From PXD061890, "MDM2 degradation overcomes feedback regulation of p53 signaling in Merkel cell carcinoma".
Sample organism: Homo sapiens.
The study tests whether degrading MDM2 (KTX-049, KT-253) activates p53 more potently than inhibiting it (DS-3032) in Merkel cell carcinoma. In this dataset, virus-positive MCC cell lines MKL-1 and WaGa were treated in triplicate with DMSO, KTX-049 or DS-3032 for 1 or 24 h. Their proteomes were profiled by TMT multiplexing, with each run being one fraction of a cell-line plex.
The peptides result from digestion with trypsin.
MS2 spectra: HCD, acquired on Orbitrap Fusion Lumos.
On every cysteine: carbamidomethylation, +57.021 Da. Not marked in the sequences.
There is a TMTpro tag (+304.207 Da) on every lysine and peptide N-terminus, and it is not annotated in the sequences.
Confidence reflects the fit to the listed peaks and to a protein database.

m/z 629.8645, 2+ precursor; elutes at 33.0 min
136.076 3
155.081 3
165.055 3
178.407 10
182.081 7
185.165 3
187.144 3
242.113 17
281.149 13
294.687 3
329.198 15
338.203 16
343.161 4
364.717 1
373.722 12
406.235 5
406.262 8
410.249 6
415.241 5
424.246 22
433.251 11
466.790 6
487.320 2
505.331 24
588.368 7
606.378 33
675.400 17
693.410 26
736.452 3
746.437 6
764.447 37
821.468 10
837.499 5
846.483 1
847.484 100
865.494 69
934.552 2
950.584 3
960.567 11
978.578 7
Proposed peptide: TVTSATIVY
Estimated confidence: 99%
PTMs: only the fixed ones | Explained intensity: 70% | Bond coverage: 8 of 8 | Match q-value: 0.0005 | Protein's organism: Homo sapiens | Observed mass: 1257.714 Da | Residues the ladder does not order: none
Annotated peaks:
imm(Y) 136.076
y1 182.081
y2 281.149
b1 406.262
b2-H2O 487.320
b2 505.331
b3-H2O 588.368
b3 606.378
b4-H2O 675.400
b4 693.410
a5 736.452
b5-H2O 746.437
b5 764.447
a6 837.499
b6-H2O 847.484
b6 865.494
a7 950.584
b7-H2O 960.567
b7 978.578